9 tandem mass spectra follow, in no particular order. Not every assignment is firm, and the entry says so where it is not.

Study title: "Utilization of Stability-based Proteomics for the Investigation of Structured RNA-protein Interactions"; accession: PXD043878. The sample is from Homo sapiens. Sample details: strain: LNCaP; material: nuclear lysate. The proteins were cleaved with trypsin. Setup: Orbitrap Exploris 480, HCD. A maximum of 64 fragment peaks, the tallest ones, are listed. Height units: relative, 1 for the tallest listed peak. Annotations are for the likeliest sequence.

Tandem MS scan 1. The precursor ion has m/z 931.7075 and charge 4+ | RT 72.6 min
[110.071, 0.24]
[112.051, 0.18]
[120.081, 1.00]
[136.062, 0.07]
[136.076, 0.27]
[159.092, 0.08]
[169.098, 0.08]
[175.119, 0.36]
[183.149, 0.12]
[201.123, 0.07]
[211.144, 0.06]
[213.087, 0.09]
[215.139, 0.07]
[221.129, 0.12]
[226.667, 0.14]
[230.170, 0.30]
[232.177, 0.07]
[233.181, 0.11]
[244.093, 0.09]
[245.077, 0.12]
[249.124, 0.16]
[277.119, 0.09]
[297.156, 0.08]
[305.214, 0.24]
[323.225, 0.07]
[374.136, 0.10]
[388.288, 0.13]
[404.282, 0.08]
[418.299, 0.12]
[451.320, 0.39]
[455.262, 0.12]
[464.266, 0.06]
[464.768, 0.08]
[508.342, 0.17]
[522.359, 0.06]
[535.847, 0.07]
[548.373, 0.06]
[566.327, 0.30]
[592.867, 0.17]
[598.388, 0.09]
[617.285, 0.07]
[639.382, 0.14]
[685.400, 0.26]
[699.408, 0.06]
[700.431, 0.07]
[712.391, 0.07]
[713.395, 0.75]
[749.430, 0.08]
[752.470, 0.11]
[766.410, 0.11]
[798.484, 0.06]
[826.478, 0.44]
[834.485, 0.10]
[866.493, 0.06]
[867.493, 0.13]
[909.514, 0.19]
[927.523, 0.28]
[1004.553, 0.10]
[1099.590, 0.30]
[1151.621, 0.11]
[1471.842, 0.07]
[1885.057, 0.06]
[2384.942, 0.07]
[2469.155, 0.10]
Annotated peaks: 451.320 = y1, 508.342 = y2, 639.382 = y3, 752.470 = y4, 867.493 = y5, 1004.553 = y6, 1151.621 = y7, 566.327 = b3, 713.395 = b4, 826.478 = b5, 927.523 = b6, 909.514 = b6-H2O, 685.400 = a4, 798.484 = a5, 215.139 = internal-IT, 221.129 = internal-TF-CO, 244.093 = internal-DQ, 245.077 = internal-ED, 249.124 = internal-TF, 277.119 = internal-FE, 110.071 = imm(H), 120.081 = imm(F), 305.214 = tag ion
Sequence: [TMTpro]-GFGFITFEDEQSVDQAVNM[Oxidation]HFHDIMGK[TMTpro] - 0.90
Mods: a TMTpro tag on the N-terminus, oxidation on M19 and a TMTpro tag on K27 | Theoretical neutral mass: 3722.7994 Da | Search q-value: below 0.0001

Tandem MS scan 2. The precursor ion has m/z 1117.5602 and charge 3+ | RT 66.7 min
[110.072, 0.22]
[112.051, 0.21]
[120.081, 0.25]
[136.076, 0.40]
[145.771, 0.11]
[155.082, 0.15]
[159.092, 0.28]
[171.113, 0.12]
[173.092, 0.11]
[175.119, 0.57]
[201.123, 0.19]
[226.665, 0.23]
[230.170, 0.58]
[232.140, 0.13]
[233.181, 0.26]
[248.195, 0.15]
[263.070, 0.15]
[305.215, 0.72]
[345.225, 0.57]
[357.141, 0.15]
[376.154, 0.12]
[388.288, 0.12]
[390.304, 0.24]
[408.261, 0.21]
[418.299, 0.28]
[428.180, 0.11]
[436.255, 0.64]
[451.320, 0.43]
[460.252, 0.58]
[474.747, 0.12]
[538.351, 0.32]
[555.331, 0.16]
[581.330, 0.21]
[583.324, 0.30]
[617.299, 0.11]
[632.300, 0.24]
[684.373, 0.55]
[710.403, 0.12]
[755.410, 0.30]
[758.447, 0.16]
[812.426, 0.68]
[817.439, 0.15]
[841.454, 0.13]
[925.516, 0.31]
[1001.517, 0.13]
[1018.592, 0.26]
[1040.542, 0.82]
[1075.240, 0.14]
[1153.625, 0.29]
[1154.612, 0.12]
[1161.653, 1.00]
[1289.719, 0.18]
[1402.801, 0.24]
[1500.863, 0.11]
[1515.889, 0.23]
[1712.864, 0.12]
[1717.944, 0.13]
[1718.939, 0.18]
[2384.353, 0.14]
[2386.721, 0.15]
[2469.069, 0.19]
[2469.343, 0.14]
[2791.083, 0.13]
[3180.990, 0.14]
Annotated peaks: 175.119 = y1, 345.225 = y3, 460.252 = y4, 632.300 = y6, 1161.653 = y8, 581.330 = y8^2, 1289.719 = y9, 1402.801 = y10, 1515.889 = y11, 758.447 = y11^2, 1717.944 = y13, 436.255 = b1, 583.324 = b2, 684.373 = b3, 755.410 = b4, 812.426 = b5, 925.516 = b6, 1040.542 = b7, 1153.625 = b8, 408.261 = a1, 555.331 = a2, 155.082 = internal-TA-H2O, 171.113 = internal-GI, 173.092 = internal-TA, 263.070 = internal-M[Oxidation]D, 376.154 = internal-DLM[Oxidation], 817.439 = internal-PK[TMTpro]GDD, 120.081 = imm(F), 305.215 = tag ion, 1718.939 = y13 13C
Sequence: [TMTpro]-MFTAGIDLM[Oxidation]DM[Oxidation]ASDILQPK[TMTpro]GDDVAR - 0.99
Mods: a TMTpro tag on the N-terminus, oxidation on M9, oxidation on M11 and a TMTpro tag on K19 | Theoretical neutral mass: 3349.6853 Da | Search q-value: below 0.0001

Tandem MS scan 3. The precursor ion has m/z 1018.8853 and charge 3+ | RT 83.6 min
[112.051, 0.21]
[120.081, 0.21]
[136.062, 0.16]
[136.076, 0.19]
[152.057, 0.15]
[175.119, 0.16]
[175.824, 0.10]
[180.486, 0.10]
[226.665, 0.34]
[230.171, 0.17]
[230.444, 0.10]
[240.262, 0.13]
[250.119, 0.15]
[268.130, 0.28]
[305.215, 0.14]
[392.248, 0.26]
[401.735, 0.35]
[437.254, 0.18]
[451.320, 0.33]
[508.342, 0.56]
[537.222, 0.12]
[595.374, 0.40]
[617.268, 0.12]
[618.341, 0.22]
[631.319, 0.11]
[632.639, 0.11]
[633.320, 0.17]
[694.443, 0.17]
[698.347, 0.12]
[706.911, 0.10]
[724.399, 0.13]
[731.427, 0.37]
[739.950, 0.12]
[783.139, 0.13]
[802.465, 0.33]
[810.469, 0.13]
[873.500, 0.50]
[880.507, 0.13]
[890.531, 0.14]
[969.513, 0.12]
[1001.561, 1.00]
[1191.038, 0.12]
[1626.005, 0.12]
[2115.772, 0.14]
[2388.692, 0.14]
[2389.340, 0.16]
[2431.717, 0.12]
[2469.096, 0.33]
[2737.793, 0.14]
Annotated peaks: 451.320 = y1, 508.342 = y2, 595.374 = y3, 694.443 = y4, 880.507 = y6, 392.248 = b1, 618.341 = b3, 731.427 = b4, 802.465 = b5, 873.500 = b6, 1001.561 = b7, 136.076 = imm(Y), 305.215 = tag ion
Sequence: [TMTpro]-SPELAAQPSTYLAVAEELADVSGK[TMTpro] - 0.90
Mods: a TMTpro tag on the N-terminus and a TMTpro tag on K24 | Theoretical neutral mass: 3053.6418 Da | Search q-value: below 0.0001

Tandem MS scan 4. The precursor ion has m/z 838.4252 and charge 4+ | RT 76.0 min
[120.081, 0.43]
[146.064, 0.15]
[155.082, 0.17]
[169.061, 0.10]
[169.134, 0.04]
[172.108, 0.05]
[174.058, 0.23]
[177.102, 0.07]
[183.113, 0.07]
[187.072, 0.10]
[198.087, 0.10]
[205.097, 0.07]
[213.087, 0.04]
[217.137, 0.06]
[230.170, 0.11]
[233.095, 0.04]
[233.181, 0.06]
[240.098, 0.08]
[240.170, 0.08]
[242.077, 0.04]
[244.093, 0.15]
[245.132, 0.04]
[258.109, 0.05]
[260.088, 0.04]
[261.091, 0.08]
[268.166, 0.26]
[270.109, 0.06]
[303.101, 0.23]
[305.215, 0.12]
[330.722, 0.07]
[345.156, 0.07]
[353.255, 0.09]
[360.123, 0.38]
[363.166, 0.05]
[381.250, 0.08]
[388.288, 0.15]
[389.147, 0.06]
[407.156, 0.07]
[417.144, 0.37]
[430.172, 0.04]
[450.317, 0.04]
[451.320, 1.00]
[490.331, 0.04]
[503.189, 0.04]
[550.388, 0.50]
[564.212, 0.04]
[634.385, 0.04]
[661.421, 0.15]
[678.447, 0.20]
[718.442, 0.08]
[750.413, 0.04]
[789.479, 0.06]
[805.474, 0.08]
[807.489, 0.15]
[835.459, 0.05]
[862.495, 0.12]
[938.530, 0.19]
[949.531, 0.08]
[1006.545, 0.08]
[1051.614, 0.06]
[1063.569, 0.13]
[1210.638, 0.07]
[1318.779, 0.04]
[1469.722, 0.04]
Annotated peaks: 451.320 = y1, 550.388 = y2, 678.447 = y3, 807.489 = y4, 938.530 = y5, 1051.614 = y6, 1318.779 = y9, 174.058 = b1, 303.101 = b2, 360.123 = b3, 417.144 = b4, 564.212 = b5, 661.421 = y3-NH3, 789.479 = y4-H2O, 146.064 = a1, 389.147 = a4, 155.082 = internal-PG, 169.061 = internal-EG-H2O, 177.102 = internal-GF-CO, 187.072 = internal-EG, 205.097 = internal-GF, 213.087 = internal-DP, 217.137 = internal-IM-CO, 233.095 = internal-ME-CO, 240.098 = internal-EQ-H2O, 242.077 = internal-GSD-H2O, 244.093 = internal-EGG, 245.132 = internal-IM, 258.109 = internal-EQ, 260.088 = internal-GSD, 261.091 = internal-ME, 268.166 = internal-PGL, 270.109 = internal-DPG, 381.250 = internal-PGLI, 407.156 = internal-FGSD, 490.331 = internal-GK[TMTpro], 634.385 = internal-GSGK[TMTpro], 718.442 = internal-GK[TMTpro]LD, 120.081 = imm(F), 305.215 = tag ion
Sequence: [Acetyl]-MEGGFGSDFGGSGSGK[TMTpro]LDPGLIMEQVK[TMTpro] - 0.90
Mods: acetylation on the N-terminus, a TMTpro tag on K16 and a TMTpro tag on K27 | Theoretical neutral mass: 3349.6820 Da | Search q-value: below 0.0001

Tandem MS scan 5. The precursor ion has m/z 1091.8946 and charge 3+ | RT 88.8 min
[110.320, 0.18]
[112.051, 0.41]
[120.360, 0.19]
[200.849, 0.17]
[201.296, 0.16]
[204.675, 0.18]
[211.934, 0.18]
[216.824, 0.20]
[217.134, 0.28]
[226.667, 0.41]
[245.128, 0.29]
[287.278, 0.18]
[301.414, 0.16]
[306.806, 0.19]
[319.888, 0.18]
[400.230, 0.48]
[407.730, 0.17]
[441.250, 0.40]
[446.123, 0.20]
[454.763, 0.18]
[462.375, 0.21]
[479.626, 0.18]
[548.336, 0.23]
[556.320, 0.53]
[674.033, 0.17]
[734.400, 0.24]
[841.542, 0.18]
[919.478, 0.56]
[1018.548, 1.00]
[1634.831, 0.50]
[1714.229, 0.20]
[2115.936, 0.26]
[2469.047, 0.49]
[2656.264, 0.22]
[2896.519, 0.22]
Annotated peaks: 400.230 = y4, 556.320 = y6, 548.336 = b3, 734.400 = b5, 919.478 = b7, 1018.548 = b8
Sequence: [TMTpro]-ATAGEANVPFITVSGSEFLEM[Oxidation]FVGVGPAR - 0.60

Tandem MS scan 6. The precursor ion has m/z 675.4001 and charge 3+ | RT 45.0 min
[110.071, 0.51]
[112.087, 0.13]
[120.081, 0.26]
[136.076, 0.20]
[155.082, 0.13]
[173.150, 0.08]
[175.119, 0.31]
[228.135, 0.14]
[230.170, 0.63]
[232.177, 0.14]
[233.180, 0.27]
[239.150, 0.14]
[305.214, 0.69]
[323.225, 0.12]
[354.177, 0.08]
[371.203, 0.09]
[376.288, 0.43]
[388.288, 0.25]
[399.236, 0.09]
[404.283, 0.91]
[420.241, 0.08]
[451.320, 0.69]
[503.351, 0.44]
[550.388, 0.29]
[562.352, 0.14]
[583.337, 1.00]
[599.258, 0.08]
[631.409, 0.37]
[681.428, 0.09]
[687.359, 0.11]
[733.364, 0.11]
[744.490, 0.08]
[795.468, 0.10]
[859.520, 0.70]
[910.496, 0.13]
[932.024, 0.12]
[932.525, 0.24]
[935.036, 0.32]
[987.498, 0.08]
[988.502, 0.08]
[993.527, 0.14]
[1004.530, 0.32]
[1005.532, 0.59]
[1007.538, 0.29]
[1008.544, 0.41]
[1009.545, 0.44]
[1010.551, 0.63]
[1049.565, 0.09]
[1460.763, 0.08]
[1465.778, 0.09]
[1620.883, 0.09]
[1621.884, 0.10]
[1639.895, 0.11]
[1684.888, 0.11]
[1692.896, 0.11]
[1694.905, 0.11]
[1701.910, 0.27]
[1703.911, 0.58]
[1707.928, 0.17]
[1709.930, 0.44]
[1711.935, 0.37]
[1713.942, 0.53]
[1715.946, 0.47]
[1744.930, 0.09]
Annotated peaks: 451.320 = y1, 550.388 = y2, 681.428 = y3, 795.468 = y4, 910.496 = y5, 583.337 = y7^2, 404.283 = b1, 503.351 = b2, 631.409 = b3, 744.490 = b4, 859.520 = b5, 1049.565 = y6-NH3, 376.288 = a1, 371.203 = internal-DVR, 112.087 = imm(R-NH3), 305.214 = tag ion
Sequence: [TMTpro]-VVQLDVRDNMVK[TMTpro] - 0.99
Mods: a TMTpro tag on the N-terminus and a TMTpro tag on K12 | Theoretical neutral mass: 2023.1745 Da | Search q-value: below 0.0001

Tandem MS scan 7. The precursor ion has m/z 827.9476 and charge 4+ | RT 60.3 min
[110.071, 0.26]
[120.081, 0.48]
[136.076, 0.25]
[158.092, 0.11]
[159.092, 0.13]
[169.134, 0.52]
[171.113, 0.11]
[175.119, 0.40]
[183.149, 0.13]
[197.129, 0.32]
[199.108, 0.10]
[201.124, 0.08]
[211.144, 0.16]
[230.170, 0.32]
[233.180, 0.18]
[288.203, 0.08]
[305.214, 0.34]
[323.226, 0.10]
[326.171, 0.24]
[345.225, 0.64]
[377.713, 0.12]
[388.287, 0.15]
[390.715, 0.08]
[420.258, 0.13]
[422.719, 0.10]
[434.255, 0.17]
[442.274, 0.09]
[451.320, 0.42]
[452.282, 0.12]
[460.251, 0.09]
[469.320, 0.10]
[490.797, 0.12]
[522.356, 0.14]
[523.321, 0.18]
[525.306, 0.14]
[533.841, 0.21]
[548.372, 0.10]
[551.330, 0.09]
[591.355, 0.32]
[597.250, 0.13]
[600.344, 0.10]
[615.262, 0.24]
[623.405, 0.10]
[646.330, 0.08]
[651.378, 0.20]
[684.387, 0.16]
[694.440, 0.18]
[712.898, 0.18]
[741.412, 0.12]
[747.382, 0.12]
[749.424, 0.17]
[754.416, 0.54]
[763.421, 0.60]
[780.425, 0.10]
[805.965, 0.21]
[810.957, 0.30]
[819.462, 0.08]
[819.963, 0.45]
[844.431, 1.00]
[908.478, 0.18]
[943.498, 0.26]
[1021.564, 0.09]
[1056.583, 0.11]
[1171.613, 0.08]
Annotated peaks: 451.320 = y1, 452.282 = b1, 523.321 = b2, 651.378 = b3, 780.425 = b4, 908.478 = b5, 1021.564 = b6, 120.081 = imm(F), 305.214 = tag ion
Sequence: [TMTpro]-FAQEQIAPLVSTMDENSK[TMTpro]MEK[TMTpro] - 0.90
Mods: a TMTpro tag on the N-terminus, a TMTpro tag on K18 and a TMTpro tag on K21 | Theoretical neutral mass: 3307.7614 Da | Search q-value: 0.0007
Likely interfering peptide: [TMTpro]-TK[TMTpro]VENGEGTIPVESSDIVPTWDGIR (4+, m/z 827.70): 175.119 = y1, 288.203 = y2, 345.225 = y3, 460.251 = y4, 646.330 = y5, 747.382 = y6, 844.431 = y7, 943.498 = y8, 1056.583 = y9, 1171.613 = y10

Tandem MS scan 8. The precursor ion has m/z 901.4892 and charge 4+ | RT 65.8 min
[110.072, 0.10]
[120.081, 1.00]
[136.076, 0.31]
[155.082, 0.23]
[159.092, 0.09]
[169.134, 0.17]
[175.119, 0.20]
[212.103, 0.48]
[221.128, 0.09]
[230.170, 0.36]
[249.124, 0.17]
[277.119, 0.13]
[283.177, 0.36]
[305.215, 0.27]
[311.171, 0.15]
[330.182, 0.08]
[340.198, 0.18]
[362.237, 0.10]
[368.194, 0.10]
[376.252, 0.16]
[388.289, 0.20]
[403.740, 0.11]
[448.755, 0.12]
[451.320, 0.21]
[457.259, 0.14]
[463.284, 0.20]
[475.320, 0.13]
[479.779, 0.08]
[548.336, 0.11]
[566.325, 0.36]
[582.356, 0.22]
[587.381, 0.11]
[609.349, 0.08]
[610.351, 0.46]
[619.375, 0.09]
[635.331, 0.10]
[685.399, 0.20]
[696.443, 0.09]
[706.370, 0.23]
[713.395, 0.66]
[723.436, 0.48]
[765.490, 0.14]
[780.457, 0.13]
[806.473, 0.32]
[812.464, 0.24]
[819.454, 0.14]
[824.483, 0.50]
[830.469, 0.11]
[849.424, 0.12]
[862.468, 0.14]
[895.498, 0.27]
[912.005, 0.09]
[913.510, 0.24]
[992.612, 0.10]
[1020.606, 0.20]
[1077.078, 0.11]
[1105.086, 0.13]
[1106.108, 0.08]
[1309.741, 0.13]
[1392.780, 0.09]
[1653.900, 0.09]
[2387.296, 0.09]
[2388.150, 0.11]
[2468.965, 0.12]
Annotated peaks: 175.119 = y1, 765.490 = y4, 1309.741 = y9, 376.252 = b1, 463.284 = b2, 610.351 = b3, 723.436 = b4, 824.483 = b5, 1020.606 = b7, 1392.780 = y10-CH4SO, 806.473 = b5-H2O, 582.356 = a3, 992.612 = a7, 212.103 = internal-PGG, 311.171 = internal-VPGG, 368.194 = internal-PGGVG, 120.081 = imm(F), 305.215 = tag ion
Sequence: [TMTpro]-ASFITPVPGGVGPMTVAM[Oxidation]LM[Oxidation]QSTVESAK[TMTpro]R - 0.40; [TMTpro]-ASFITPVPGGVGPM[Oxidation]TVAMLM[Oxidation]QSTVESAK[TMTpro]R - 0.25; [TMTpro]-ASFITPVPGGVGPM[Oxidation]TVAM[Oxidation]LMQSTVESAK[TMTpro]R - 0.25
The doubt is over which residue is modified.

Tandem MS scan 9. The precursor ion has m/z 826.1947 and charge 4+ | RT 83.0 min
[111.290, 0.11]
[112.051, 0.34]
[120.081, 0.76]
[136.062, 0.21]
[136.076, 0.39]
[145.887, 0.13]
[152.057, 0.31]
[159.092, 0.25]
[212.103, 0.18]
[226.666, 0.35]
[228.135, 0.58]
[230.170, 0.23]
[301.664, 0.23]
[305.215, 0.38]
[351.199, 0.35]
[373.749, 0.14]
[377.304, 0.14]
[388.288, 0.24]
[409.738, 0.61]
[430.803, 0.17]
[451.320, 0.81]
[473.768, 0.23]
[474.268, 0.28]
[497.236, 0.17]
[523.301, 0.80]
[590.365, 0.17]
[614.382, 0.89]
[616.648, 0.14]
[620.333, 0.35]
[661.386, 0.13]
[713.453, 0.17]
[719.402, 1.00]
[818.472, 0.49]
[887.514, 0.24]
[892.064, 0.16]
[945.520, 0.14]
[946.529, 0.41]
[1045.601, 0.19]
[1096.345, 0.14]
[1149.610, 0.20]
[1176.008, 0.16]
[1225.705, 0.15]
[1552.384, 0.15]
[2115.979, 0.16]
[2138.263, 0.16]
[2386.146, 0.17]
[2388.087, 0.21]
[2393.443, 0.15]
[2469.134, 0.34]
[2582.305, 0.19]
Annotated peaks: 451.320 = y1, 614.382 = y2, 713.453 = y3, 887.514 = y5, 1149.610 = y7, 620.333 = b3, 719.402 = b4, 818.472 = b5, 946.529 = b6, 1045.601 = b7, 497.236 = internal-PNLGD, 120.081 = imm(F), 136.076 = imm(Y), 305.215 = tag ion
Sequence: [TMTpro]-NNSVVQVLLAAGADPNLGDDFSSVYK[TMTpro] - 0.90
Mods: a TMTpro tag on the N-terminus and a TMTpro tag on K26 | Theoretical neutral mass: 3300.7487 Da | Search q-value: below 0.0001